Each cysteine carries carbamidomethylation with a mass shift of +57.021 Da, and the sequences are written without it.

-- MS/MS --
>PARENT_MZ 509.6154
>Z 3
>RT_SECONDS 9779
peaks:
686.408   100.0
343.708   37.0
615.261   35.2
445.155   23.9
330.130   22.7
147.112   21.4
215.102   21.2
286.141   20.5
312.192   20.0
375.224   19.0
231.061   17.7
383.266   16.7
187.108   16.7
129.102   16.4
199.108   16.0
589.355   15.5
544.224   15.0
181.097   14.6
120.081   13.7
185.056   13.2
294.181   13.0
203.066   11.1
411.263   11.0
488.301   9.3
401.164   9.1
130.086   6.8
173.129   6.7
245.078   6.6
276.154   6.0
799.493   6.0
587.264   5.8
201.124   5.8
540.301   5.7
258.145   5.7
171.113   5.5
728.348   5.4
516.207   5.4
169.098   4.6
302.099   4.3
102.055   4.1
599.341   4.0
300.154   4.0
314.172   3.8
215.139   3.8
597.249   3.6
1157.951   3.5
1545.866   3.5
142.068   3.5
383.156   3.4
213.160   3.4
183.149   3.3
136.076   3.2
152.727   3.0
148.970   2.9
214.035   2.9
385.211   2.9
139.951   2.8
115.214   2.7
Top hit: DDVDVALLPTIVEK (99%)
Modifications: none
Formula: C68H115N15O24
Share of listed intensity explained: 80%
Bonds covered: 11 of 13
Protein: PAX3- and PAX7-binding protein 1 (PAXBP1, Q9Y5B6)
Location: 669-682
Protein's organism: Homo sapiens
Measured neutral mass: 1525.824 Da
Peak assignments: 102.055 -> immonium E, 129.102 -> y1-H2O, 130.086 -> y1-NH3, 147.112 -> y1, 171.113 -> VA internal, 181.097 -> PT-H2O internal, 187.108 -> DV-CO internal, 199.108 -> PT internal, 203.066 -> a2, 213.160 -> IV internal, 215.102 -> DV internal, 215.139 -> TI internal, 231.061 -> b2, 258.145 -> y2-H2O, 276.154 -> y2, 286.141 -> DVA internal, 294.181 -> LPT-H2O internal, 312.192 -> LPT internal, 314.172 -> VDV internal, 330.130 -> b3, 343.708 -> y6++, 375.224 -> y3, 385.211 -> VDVA internal, 411.263 -> PTIV internal, 445.155 -> b4, 540.301 -> PTIVE internal, 544.224 -> b5, 587.264 -> a6, 589.355 -> y5, 597.249 -> b6-H2O, 615.261 -> b6, 686.408 -> y6, 728.348 -> b7, 799.493 -> y7

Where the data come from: The sample was obtained from Homo sapiens. Digestion protease: trypsin. Dissociation method: HCD.